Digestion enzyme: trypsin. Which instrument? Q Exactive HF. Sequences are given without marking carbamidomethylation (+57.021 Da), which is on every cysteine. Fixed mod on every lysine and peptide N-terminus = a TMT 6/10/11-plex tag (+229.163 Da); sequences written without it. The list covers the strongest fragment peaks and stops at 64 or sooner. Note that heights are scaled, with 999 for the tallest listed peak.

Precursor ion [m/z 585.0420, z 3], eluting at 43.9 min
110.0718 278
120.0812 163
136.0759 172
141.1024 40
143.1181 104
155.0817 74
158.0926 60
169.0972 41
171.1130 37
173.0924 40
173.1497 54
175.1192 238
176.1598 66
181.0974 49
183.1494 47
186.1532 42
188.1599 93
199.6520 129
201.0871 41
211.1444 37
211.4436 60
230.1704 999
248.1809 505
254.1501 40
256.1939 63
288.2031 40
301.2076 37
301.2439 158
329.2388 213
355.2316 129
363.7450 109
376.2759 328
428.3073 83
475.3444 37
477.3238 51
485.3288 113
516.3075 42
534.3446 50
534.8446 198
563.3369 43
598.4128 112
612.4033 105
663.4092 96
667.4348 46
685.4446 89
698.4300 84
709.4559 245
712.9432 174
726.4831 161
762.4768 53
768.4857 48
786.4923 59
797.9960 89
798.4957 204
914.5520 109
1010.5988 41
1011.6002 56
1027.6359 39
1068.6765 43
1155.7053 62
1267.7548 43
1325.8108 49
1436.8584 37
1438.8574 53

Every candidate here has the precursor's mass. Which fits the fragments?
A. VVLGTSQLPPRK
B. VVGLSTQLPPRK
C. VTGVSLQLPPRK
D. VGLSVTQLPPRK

B fits best.

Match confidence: very strong
Explained peaks: 230.1704 (intact tag) | 301.2439 (a1) | 329.2388 (b1) | 355.2316 (y4-17(2+)) | 363.7450 (y4(2+)) | 376.2759 (y1) | 428.3073 (b2) | 485.3288 (b3) | 534.8446 (y7(2+)) | 598.4128 (b4) | 612.4033 (y3-17) | 663.4092 (y10(2+)) | 667.4348 (b5-18) | 685.4446 (b5) | 709.4559 (y4-17) | 712.9432 (y11(2+)) | 726.4831 (y4) | 768.4857 (b6-18) | 786.4923 (b6) | 914.5520 (b7) | 1027.6359 (b8) | 1068.6765 (y7) | 1155.7053 (y8) | 1325.8108 (y10)